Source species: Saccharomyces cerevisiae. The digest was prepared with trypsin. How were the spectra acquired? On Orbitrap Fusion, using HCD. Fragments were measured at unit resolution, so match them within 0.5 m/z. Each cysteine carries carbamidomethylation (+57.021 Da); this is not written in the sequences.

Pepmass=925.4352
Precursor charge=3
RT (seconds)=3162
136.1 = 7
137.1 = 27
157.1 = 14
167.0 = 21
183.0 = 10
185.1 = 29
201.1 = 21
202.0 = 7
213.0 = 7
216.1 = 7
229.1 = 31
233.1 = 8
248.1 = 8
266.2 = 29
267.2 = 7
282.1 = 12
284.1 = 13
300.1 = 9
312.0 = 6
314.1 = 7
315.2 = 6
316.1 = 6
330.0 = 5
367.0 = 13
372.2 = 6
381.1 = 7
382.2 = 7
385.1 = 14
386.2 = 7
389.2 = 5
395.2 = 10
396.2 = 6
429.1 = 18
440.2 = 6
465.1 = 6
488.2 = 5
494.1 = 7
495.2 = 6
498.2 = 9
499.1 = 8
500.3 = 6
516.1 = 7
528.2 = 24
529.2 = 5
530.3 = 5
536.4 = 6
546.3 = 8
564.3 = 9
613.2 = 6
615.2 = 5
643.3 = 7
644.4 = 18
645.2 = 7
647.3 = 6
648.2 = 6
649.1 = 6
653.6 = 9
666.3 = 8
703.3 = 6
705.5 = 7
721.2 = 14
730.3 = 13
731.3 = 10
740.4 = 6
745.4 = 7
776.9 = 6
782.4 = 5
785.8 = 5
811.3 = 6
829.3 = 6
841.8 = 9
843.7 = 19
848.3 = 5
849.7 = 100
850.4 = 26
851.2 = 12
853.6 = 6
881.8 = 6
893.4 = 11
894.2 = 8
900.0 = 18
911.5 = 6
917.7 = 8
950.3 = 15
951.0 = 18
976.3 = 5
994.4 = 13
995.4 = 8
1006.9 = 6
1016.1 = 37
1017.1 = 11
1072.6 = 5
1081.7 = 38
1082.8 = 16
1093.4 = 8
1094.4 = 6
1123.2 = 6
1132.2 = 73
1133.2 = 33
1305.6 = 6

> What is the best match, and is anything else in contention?
IDPSVTMMTVEEK(+8)PDVTYSDVGGCK(+8)
Match probability: 99%
Alternative assignments: n/a

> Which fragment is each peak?
849.7 y23+++, 1132.2 y20++, 1081.7 y19++, 1016.1 y18++, 229.1 b2, 137.1 y1-H2O, 528.2 y5, 201.1 a2, 900.0 y16++, 644.4 y12-H2O++, 429.1 y4, 950.3 y17++, 385.1 a4, 994.4 y9, 730.3 y7, 893.4 y8, 395.2 b4-H2O, 653.6 y12++, 995.4 y9 iso1, 1093.4 y10, 894.2 y8 iso1, 643.3 y6, 136.1 immonium Y, 1305.6 y12, 372.2 y3, 1094.4 y10 iso1, 613.2 b6, 529.2 y5 iso1, 785.8 y14++

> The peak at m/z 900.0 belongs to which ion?
The ion observed at m/z 900.0 is y16++. It represents the last 16 residues (VEEKPDVTYSDVGGCK), charge 2+.

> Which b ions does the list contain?
b2 and b6.